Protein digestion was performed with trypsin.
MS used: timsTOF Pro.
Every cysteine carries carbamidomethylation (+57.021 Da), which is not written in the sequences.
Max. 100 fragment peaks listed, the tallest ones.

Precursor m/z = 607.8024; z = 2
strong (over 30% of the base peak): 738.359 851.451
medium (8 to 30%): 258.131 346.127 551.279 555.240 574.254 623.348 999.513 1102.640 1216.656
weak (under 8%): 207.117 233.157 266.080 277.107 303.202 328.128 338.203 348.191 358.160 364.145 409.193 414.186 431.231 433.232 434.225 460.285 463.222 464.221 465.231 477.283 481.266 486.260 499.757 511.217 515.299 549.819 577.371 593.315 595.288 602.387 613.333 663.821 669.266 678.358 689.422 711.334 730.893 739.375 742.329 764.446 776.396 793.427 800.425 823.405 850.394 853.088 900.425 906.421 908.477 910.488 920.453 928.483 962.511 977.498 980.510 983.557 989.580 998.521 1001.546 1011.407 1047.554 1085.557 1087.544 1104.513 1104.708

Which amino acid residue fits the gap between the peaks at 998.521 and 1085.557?
For a gap of 87.036, the match is serine (S), with residue mass 87.032.

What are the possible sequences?
ESFLDYIAEK
Confidence in the match: secure, 99%
Also possible: none

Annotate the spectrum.
| m/z | ion |
|---|---|
| 738.36 | y6 |
| 851.45 | y7 |
| 623.35 | y5 |
| 574.25 | b5-H2O |
| 998.52 | y8 |
| 499.76 | y8++ |
| 460.29 | y4 |
| 364.15 | b3 |
| 1085.56 | y9 |
| 980.51 | y8-H2O |
| 348.19 | int(SFL) |
| 850.39 | b7-H2O |
| 463.22 | int(SFLD) |

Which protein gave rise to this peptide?
Transcription-repair-coupling factor (mfd, A0A1J7CSH5), residues 241 to 250.